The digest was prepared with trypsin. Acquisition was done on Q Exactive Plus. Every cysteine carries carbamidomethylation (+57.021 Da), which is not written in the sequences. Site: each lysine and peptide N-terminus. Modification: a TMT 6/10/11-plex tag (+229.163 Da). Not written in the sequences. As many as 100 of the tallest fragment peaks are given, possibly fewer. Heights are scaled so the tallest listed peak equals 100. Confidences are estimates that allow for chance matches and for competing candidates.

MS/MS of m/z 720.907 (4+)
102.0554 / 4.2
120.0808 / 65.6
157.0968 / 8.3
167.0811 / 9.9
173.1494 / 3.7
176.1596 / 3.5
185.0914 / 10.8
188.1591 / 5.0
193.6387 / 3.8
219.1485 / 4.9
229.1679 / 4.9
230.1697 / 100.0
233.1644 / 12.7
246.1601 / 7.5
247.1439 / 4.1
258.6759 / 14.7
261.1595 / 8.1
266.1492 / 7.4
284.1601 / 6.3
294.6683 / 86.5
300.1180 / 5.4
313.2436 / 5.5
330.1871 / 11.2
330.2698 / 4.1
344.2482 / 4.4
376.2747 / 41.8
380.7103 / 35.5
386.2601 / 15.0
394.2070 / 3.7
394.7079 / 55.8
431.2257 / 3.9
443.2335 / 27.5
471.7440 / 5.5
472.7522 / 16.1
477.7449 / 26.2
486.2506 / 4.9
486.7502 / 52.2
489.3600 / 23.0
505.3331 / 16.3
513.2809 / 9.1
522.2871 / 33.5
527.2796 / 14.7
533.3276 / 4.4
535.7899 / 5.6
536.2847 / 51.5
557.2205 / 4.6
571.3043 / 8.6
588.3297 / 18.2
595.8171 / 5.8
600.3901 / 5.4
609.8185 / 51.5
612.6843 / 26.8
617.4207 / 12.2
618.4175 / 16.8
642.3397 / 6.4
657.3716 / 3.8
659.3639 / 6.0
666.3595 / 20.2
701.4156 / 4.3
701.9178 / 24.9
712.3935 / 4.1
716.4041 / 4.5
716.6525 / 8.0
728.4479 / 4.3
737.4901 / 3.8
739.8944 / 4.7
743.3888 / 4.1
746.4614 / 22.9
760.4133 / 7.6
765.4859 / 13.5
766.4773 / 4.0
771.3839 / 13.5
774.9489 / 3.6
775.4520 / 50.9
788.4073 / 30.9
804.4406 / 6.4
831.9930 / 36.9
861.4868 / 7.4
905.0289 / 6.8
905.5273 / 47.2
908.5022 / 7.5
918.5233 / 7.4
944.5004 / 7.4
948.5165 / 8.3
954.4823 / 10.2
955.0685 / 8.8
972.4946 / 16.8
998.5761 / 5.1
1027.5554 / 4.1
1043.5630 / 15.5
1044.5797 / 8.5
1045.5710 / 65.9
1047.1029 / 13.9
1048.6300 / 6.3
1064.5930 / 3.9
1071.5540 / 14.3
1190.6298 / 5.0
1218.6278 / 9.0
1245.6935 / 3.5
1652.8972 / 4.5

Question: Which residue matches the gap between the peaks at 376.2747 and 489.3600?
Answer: Here the gap is 113.0853, a match for leucine or isoleucine (L/I) with its residue mass of 113.0841.

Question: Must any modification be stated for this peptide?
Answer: None to report.

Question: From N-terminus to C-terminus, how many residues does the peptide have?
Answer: A total of 19 residues.

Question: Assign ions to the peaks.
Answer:
mz,ion
376.2747,y1 +K
489.3600,y2 +L
617.4207,y3 +Q
746.4614,y4 +E
861.4868,y5 +D
948.5165,y6 +S
1045.5710,y7 +P
701.9178,y8++ +K
775.4520,y9++ +F
831.9930,y10++ +L
905.5273,y11++ +F
955.0685,y12++ +V
998.5761,y13++ +S
1047.1029,y14++ +P
193.6387,b1++ +R
588.3297,b3 +SD
294.6683,b3++
659.3639,b4 +A
330.1871,b4++
788.4073,b5 +E
394.7079,b5++
443.2335,b6++ +P
972.4946,b7 +S
486.7502,b7++
1071.5540,b8 +V
536.2847,b8++
1218.6278,b9 +F
609.8185,b9++
666.3595,b10++ +L
739.8944,b11++ +F
918.5233,b12++ +K
612.6843,b12+++
712.3935,b15+++ +PSD
600.3901,y3-NH3
728.4479,y4-H2O
1027.5554,y7-H2O
571.3043,b3-NH3
642.3397,b4-NH3
771.3839,b5-NH3
954.4823,b7-H2O
477.7449,b7-H2O++
527.2796,b8-H2O++
760.4133,a5
944.5004,a7
1043.5630,a8
1190.6298,a9
716.4041,parent-H2O++++
716.6525,parent-NH3++++
157.0968,int PS-CO
167.0811,int PS-H2O
185.0914,int PS
219.1485,int VF-CO
233.1644,int FL-CO
247.1439,int VF
261.1595,int FL
266.1492,int PSV-H2O
284.1601,int PSV
300.1180,int PSD
431.2257,int PSVF
505.3331,int FK
557.2205,int PSDEQ
618.4175,int LFK
657.3716,int KPSD
765.4859,int FLFK
102.0554,imm. E
120.0808,imm. F
230.1697,tag ion

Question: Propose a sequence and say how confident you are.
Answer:
#1 RSDAEPSVFLFKPSDEQLK (secure, 99%)

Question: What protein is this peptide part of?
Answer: IGK protein (IGK, Q05B55), residues 133 to 151.

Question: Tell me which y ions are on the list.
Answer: y1, y2, y3, y4, y5, y6, y7, y8, y9, y10, y11, y12, y13 and y14.

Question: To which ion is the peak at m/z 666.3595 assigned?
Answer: The identity of the m/z 666.3595 peak is b10++: the first 10 residues (RSDAEPSVFL), charge 2+.